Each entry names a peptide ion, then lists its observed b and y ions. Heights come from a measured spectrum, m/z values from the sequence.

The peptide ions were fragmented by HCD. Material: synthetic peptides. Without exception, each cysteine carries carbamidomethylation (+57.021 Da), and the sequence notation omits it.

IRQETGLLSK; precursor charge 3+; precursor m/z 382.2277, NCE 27
147.113	22	y(1)
174.118	4	y(3)++
199.629	3	b(3)++
230.660	5	y(4)++
234.145	73	y(2)
259.171	1	y(5)++
264.150	11	b(4)++
270.192	18	b(2)
309.695	3	y(6)++
314.674	10	b(5)++
343.185	4	b(6)++
347.229	86	y(3)
398.251	26	b(3)
399.727	1	b(7)++
438.245	1	y(8)++
460.313	24	y(4)
499.785	1	b(9)++
516.296	43	y(9)++
517.334	100	y(5)
527.294	57	b(4)
618.382	24	y(6)
628.341	8	b(5)
685.363	59	b(6)
747.425	2	y(7)
798.447	16	b(7)

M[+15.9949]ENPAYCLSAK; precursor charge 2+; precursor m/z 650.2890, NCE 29
147.113	4	y(1)
218.150	4	y(2)
277.085	53	b(2)
305.182	10	y(3)
391.128	42	b(3)
418.266	6	y(4)
455.229	12	y(8)++
488.181	2	b(4)
512.250	5	y(9)++
559.218	4	b(5)
578.297	19	y(5)
722.281	2	b(6)
741.360	20	y(6)
812.397	9	y(7)
882.312	1	b(7)
909.450	100	y(8)
995.396	1	b(8)
1023.493	29	y(9)
1152.535	5	y(10)

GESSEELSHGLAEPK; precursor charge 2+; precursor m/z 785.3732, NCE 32
147.113	10	y(1)
187.071	22	b(2)
244.166	100	y(2)
274.103	9	b(3)
361.135	2	b(4)
373.208	4	y(3)
376.208	1	y(7)++
419.725	1	y(8)++
444.245	9	y(4)
476.267	2	y(9)++
490.178	3	b(5)
540.788	3	y(10)++
557.329	3	y(5)
599.273	1	b(12)++
605.309	5	y(11)++
614.351	23	y(6)
619.221	3	b(6)
648.825	10	y(12)++
692.341	22	y(13)++
732.305	3	b(7)
751.410	20	y(7)
756.862	2	y(14)++
838.442	36	y(8)
951.526	19	y(9)
956.396	5	b(9)
1013.417	6	b(10)
1080.568	17	y(10)
1126.501	8	b(11)
1197.538	11	b(12)
1209.611	8	y(11)
1296.643	5	y(12)
1326.581	29	b(13)
1383.675	5	y(13)

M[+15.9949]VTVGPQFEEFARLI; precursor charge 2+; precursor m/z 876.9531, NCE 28
245.186	2	y(2)
247.111	46	b(2)
348.159	34	b(3)
401.287	8	y(3)
447.227	8	b(4)
472.324	8	y(4)
504.249	11	b(5)
619.393	8	y(5)
625.332	13	y(10)++
653.843	12	y(11)++
703.377	5	y(12)++
729.360	2	b(7)
748.435	9	y(6)
753.901	13	y(13)++
754.864	3	b(13)++
811.406	3	b(14)++
877.478	25	y(7)
1005.471	2	b(9)
1024.546	13	y(8)
1152.605	2	y(9)
1249.658	46	y(10)
1306.679	100	y(11)
1405.747	26	y(12)
1506.795	22	y(13)

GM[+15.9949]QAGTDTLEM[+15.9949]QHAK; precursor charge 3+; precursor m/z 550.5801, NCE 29
147.113	16	y(1)
205.064	60	b(2)
218.150	20	y(2)
333.123	27	b(3)
355.209	14	y(3)
380.176	9	y(6)++
404.160	16	b(4)
436.718	13	y(7)++
483.267	12	y(4)
487.242	25	y(8)++
544.756	23	y(9)++
595.280	20	y(10)++
623.790	100	y(11)++
630.303	35	y(5)
659.309	86	y(12)++
723.338	77	y(13)++
759.345	66	y(6)
778.304	3	b(8)
872.429	27	y(7)
973.477	22	y(8)
1088.504	13	y(9)
1246.573	14	y(11)

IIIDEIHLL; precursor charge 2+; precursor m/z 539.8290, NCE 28
132.102	1	y(1)
227.175	47	b(2)
245.186	2	y(2)
340.259	2	b(3)
382.245	18	y(3)
417.740	1	b(7)++
426.745	4	y(7)++
455.286	1	b(4)
474.282	1	b(8)++
483.287	1	y(8)++
495.329	5	y(4)
584.329	1	b(5)
624.372	6	y(5)
697.413	1	b(6)
739.398	29	y(6)
834.472	8	b(7)
852.483	100	y(7)
947.556	1	b(8)
965.567	12	y(8)

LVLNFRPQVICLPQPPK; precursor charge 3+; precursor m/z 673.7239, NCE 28
147.113	2	y(1)
213.160	31	b(2)
244.166	2	y(2)
326.244	2	b(3)
341.218	33	y(3)
534.322	2	b(9)++
566.330	10	y(5)
679.414	2	y(6)
790.443	15	y(13)++
839.444	12	y(7)
847.464	31	y(14)++
904.006	100	y(15)++
952.528	5	y(8)
953.540	13	y(16)++
968.568	2	b(8)
1067.636	2	b(9)